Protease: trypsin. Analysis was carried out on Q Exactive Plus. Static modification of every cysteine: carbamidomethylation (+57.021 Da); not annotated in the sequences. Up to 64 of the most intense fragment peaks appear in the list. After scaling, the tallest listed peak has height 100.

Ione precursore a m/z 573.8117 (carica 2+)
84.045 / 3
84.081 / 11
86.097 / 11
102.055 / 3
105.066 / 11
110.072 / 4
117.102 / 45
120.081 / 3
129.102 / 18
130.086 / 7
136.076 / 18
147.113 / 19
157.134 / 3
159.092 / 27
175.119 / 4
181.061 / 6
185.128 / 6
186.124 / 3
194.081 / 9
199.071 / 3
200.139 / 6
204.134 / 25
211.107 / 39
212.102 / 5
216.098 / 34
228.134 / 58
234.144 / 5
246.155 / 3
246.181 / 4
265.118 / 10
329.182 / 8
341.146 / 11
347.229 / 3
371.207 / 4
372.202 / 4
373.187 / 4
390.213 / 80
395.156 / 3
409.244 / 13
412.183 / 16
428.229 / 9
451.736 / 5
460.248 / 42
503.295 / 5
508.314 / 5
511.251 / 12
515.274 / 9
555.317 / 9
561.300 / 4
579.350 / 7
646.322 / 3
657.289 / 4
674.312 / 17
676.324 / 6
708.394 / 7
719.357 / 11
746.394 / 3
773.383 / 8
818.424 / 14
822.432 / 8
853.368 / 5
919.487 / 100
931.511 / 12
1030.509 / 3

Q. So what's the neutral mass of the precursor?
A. Take the m/z, subtract 1.00728, multiply what remains by 2, and you get 1145.609 Da.

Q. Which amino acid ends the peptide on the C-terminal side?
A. Lysine, i.e. K.

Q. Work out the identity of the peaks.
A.
- y1, 147.113
- y2, 246.181
- y3, 409.244
- y4, 508.314
- y5, 579.350
- y6, 708.394
- y7, 822.432
- y8, 919.487
- y8++, 460.248
- b2, 228.134
- y1-H2O, 129.102
- y1-NH3, 130.086
- y8-NH3++, 451.736
- y9-H2O++, 515.274
- b2-NH3, 211.107
- a2, 200.139
- int PN, 212.102
- int PNE, 341.146
- int PNEA, 412.183
- int PNEAV, 511.251
- int PNEAVY, 674.312
- E-H2O immonium, 84.045
- K-NH3 immonium, 84.081
- E immonium, 102.055
- Y immonium, 136.076

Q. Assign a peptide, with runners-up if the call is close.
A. VQPNEAVYVK, probability 99%

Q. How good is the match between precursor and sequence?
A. We calculate m/z 573.8113, so the error is +0.7 ppm.